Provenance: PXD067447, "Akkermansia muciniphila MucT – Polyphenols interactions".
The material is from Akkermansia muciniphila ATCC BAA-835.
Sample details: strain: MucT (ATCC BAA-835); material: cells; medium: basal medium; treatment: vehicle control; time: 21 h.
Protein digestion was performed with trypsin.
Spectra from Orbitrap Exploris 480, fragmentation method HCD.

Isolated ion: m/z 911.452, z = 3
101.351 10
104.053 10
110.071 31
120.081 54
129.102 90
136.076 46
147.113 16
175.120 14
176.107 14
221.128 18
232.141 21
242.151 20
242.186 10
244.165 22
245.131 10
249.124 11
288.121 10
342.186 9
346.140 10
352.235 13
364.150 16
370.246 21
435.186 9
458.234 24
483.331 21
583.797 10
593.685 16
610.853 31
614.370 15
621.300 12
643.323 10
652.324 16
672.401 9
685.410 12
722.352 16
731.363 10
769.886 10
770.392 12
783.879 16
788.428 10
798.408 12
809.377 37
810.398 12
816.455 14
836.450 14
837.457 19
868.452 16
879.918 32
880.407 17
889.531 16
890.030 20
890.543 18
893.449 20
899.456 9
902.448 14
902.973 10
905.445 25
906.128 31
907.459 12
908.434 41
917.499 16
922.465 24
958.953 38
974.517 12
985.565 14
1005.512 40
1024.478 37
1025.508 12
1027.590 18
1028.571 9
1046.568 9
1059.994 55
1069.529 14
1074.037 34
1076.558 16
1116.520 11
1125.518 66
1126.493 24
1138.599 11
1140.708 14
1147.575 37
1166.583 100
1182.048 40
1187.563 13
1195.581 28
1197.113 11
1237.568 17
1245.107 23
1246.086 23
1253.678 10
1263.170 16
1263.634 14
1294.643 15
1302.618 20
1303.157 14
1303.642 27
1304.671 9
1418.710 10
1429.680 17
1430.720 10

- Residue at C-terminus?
  That is arginine (R).

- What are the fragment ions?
  y1 +R: 175.120
y2 +G: 232.141
y4 +PE: 458.234
y5 +Y: 621.300
y6 +T: 722.352
y7 +S: 809.377
y8 +L: 922.465
y9 +F: 1069.529
y10 +P: 1166.583
y10^2+: 583.797
y11 +H: 1303.642
y11^2+: 652.324
y15^2+: 879.918
y16^2+ +G: 908.434
y17^2+ +T: 958.953
y18^2+ +M: 1024.478
y19^2+ +A: 1059.994
y20^2+ +M: 1125.518
y21^2+ +I: 1182.048
y22^2+ +Q: 1246.086
y23^2+ +L: 1302.618
b2 +KL: 242.186
b3 +Q: 370.246
b4 +I: 483.331
b5 +M: 614.370
b6 +A: 685.410
b7 +M: 816.455
b8 +T: 917.499
b9 +G: 974.517
b13: 1429.680
b14^2+ +H: 783.879
y11-H2O^2+: 643.323
y20-H2O^2+: 1116.520
y22-NH3^2+: 1237.568
b3-H2O: 352.235
parent-H2O^3+: 905.445
internal-LQ: 242.151
internal-IM: 245.131
immonium M: 104.053
immonium H: 110.071
immonium F: 120.081
immonium Y: 136.076

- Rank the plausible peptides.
  KLQIMAMTGPGWDHPFLSTYPEGR
P(correct): 99%

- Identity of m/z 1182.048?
  The ion y21^2+ gives the peak at m/z 1182.048; it corresponds to the last 21 residues (IMAMTGPGWDHPFLSTYPEGR), charge 2+.